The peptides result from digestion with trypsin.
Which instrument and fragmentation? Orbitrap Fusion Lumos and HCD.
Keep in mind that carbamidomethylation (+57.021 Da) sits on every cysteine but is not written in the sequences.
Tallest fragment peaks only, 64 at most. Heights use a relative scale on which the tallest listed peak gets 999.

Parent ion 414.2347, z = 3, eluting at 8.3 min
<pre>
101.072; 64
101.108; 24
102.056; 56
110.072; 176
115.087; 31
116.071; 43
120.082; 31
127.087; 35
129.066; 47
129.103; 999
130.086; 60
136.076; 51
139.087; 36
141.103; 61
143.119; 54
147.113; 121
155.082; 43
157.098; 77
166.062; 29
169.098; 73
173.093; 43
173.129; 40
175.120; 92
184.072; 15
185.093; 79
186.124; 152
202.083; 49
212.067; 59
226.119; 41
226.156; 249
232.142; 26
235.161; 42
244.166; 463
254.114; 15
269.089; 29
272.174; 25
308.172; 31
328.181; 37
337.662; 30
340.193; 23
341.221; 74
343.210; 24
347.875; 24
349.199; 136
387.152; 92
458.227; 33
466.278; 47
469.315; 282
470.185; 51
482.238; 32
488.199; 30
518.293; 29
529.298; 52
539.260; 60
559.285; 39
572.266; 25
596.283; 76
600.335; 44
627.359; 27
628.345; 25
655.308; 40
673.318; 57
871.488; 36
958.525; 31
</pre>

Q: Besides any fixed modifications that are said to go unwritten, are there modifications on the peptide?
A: No, nothing to report.

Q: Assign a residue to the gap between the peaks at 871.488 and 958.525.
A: Difference 87.037, in line with serine (S) (residue mass 87.032).

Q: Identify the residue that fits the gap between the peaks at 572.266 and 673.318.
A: That is a gap of 101.052, so it matches threonine (T) (residue mass 101.048).

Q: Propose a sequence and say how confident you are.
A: GKPSSDTVPKPK - confident, 99%

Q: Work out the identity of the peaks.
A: 101.108: K immonium, 129.103: y1-18, 130.086: y1-17, 147.113: y1, 169.098: b2-17, 186.124: b2, 226.156: y2-18, 235.161: y4^2, 244.166: y2, 387.152: internal PSSD, 469.315: y4, 488.199: internal PSSDT, 572.266: b6, 655.308: b7-18, 673.318: b7, 871.488: y8, 958.525: y9

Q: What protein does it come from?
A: DNA topoisomerase 2-beta (TOP2B, Q02880), residues 1497 to 1508.

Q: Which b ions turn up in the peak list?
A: b2, b6 and b7.

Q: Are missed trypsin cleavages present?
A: No, none.